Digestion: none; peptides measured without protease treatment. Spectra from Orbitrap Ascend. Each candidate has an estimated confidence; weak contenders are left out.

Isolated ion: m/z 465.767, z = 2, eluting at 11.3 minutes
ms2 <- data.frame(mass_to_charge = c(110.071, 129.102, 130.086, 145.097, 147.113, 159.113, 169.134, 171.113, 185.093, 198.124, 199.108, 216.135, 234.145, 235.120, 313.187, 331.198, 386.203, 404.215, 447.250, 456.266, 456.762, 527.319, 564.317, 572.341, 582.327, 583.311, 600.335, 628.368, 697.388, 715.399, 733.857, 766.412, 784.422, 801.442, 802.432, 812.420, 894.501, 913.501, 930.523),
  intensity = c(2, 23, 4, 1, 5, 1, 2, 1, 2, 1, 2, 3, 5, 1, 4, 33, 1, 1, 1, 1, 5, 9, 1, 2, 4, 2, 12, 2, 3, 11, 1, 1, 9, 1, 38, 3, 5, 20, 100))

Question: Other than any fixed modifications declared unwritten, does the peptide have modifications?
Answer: The answer is no.

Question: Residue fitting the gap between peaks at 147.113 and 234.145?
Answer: With a residue mass of 87.032, serine (S) matches the gap of 87.032.

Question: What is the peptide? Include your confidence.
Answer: KSSTPVPSK (0.99)

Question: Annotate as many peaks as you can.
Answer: 129.10 y1-H2O | 130.09 y1-NH3 | 147.11 y1 | 185.09 PS internal | 198.12 b2-H2O | 199.11 b2-NH3 | 216.14 b2 | 234.15 y2 | 313.19 y3-H2O | 331.20 y3 | 386.20 b4-H2O | 404.22 b4 | 456.76 parent-H2O++ | 527.32 y5 | 572.34 a6 | 582.33 b6-H2O | 583.31 b6-NH3 | 600.34 b6 | 628.37 y6 | 697.39 b7 | 715.40 y7 | 766.41 b8-H2O | 784.42 b8 | 802.43 y8 | 930.52 parent

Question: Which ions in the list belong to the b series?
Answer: b2, b4, b6, b7 and b8.

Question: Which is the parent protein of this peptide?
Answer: Protein ECT2 (ECT2, Q9H8V3), residues 441 to 449.

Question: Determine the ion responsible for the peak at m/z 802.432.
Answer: m/z 802.432 is y8: the last 8 residues (SSTPVPSK), charge 1+.